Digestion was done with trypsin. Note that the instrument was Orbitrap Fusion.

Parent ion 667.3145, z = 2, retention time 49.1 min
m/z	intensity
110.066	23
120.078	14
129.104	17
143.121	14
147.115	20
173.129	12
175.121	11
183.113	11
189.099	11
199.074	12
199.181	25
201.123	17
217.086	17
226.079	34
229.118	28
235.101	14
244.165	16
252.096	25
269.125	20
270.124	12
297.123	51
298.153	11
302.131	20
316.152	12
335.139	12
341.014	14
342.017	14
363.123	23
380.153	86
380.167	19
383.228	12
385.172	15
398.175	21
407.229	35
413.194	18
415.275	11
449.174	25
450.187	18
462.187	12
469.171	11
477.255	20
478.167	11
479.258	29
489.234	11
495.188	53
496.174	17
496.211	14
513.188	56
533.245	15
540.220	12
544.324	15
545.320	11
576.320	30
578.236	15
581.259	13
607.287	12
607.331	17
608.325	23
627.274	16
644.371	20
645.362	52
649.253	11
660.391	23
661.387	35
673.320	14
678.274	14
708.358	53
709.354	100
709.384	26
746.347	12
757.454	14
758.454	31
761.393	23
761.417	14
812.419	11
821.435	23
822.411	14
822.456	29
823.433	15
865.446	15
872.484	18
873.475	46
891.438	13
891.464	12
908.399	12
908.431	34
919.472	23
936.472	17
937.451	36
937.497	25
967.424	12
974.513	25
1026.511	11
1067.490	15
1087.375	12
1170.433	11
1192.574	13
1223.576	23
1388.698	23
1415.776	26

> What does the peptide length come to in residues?
12 residues in total.

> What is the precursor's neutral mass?
1332.614 Da = 2 × (m/z − 1.00728).

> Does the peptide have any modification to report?
Yes, it carries cyclisation to pyroglutamate on the N-terminus and oxidation on M10.

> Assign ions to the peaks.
[(147.115, "y1"), (407.229, "y3"), (708.358, "y6"), (821.435, "y7"), (936.472, "y8"), (226.079, "b2"), (297.123, "b3"), (398.175, "b4"), (513.188, "b5"), (380.153, "b4-H2O"), (495.188, "b5-H2O"), (496.174, "b5-NH3"), (269.125, "a3")]

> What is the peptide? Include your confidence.
[-17.0265]-QNATDITEAM[+15.9949]LK - 99%

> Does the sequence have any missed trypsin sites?
Zero missed sites.

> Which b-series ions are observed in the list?
b2, b3, b4 and b5.